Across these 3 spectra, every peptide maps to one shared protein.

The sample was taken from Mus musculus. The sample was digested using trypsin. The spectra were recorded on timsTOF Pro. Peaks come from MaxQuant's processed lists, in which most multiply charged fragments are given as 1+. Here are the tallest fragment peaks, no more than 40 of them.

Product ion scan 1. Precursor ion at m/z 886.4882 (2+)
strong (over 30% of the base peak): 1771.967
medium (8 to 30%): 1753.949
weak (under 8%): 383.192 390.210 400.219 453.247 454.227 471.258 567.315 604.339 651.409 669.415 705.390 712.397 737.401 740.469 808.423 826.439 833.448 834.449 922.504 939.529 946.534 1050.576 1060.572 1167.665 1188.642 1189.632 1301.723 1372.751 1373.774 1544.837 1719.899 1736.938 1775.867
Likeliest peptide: QVATALQNLQTK(+86.04)TNR (90%)
Matched peaks: 1771.967 (parent), 1060.572 (y(8)), 946.534 (y(7)), 1544.837 (y(13)), 712.397 (b(7)), 604.339 (y(4)), 705.390 (y(5)), 833.448 (y(6)), 1301.723 (y(10)), 1188.642 (y(9)), 454.227 (b(5)-NH3), 939.529 (b(9)), 737.401 (y(12)++), 567.315 (b(6)-NH3), 471.258 (b(5)), 383.192 (b(4)-NH3), 453.247 (b(5)-H2O), 1372.751 (y(11)), 826.439 (b(8)), 1050.576 (b(10)-NH3), 922.504 (b(9)-NH3), 390.210 (y(3)), 808.423 (b(8)-H2O), 400.219 (b(4))

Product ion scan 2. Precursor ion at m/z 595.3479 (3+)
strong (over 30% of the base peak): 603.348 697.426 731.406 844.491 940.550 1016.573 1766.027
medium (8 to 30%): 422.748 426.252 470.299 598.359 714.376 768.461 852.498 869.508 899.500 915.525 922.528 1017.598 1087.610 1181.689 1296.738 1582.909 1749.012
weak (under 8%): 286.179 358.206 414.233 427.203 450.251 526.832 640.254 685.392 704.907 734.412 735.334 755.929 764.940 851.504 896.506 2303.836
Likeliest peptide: ALAK(+86.04)QVATALQNLQTK (85%)
Matched peaks: 731.406 (y(6)), 603.348 (y(5)), 844.491 (y(7)), 1016.573 (y(9)), 697.426 (b(6)), 940.550 (b(9)), 922.528 (b(9)-H2O), 768.461 (b(7)), 915.525 (y(8)), 714.376 (y(6)-NH3), 426.252 (b(8)-H2O++), 422.748 (y(7)++), 1087.610 (y(10)), 1296.738 (y(12)-H2O), 869.508 (b(8)), 1181.689 (b(11)), 470.299 (b(4)), 598.359 (b(5)), 851.504 (b(8)-H2O), 764.940 (y(13)++), 414.233 (y(7)-NH3++), 704.907 (b(13)++), 358.206 (y(3)-H2O), 755.929 (y(13)-H2O++)

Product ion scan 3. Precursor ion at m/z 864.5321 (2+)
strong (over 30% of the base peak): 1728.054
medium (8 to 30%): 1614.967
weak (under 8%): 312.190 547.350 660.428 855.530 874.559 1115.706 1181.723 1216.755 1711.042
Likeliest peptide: IPTISTQLK(+86.04)ILSTVK (90%)
Matched peaks: 1728.054 (parent), 1614.967 (y(14)), 855.530 (parent-H2O++), 1216.755 (y(10)), 1181.723 (b(10)), 874.559 (y(7)), 660.428 (y(6)), 312.190 (b(3)), 1115.706 (y(9)), 547.350 (y(5))

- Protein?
  Vinculin (Vcl, Q64727).

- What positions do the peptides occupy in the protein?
  ALAKQVATALQNLQTK (461-476), QVATALQNLQTKTNR (465-479), IPTISTQLKILSTVK (988-1002).

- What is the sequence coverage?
  The sequence coverage is 34 of 1066 residues, equal to 3%.